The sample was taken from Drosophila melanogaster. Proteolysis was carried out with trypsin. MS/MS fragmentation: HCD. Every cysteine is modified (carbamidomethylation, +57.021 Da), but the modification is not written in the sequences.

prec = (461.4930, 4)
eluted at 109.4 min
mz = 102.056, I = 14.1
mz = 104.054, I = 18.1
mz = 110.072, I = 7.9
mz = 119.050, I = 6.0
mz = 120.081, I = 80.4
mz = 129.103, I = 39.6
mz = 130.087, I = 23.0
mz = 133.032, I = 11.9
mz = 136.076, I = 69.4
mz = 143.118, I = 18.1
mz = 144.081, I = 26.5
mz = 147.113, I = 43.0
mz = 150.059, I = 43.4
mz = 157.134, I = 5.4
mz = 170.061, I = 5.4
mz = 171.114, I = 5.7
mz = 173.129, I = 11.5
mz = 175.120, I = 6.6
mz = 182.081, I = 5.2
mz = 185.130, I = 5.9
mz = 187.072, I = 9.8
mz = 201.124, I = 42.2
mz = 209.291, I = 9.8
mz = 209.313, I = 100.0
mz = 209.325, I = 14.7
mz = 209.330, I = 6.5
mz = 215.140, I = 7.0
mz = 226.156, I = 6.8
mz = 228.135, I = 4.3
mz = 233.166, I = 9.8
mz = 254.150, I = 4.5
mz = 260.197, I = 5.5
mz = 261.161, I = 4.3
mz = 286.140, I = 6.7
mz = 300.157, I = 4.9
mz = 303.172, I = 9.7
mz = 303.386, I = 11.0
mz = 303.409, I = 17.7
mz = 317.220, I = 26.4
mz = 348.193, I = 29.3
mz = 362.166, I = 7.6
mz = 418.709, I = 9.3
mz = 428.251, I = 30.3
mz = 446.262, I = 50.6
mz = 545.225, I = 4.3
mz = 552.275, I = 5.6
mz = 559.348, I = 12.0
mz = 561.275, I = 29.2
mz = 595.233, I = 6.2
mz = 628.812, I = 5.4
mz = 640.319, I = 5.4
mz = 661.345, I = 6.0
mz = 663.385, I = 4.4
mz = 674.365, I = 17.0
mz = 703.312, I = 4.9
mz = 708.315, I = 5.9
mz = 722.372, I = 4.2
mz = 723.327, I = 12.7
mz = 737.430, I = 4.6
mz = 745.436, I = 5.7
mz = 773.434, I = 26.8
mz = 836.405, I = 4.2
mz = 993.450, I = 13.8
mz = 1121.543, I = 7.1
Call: KPEACHLLGDYLEGIK
Conf.: 99%
Not ruled out: none
Mods: only the fixed ones
Monoisotopic mass: 1841.9346 Da
Mass error: +4.5 ppm
Protein: Cytochrome c oxidase assembly factor 7 homolog (Coa7, Q9W5N0)
Taxon: Drosophila melanogaster
Residues the ladder does not order: K1-P2, E3-H6, L8-D10
Fragment assignments: Imm-E = 102.056 | Imm-H = 110.072 | y1-H2O = 129.103 | y1-NH3 = 130.087 | Imm-Y = 136.076 | y1 = 147.113 | b2 = 226.156 | y2 = 260.197 | LGD internal = 286.140 | LEG internal = 300.157 | y3 = 317.220 | b6++ = 362.166 | b7++ = 418.709 | y4-H2O = 428.251 | y4 = 446.262 | b10-H2O++ = 552.275 | y5 = 559.348 | b10++ = 561.275 | PEACH internal = 595.233 | PEACHL internal = 708.315 | b6 = 723.327 | b7 = 836.405 | b10 = 1121.543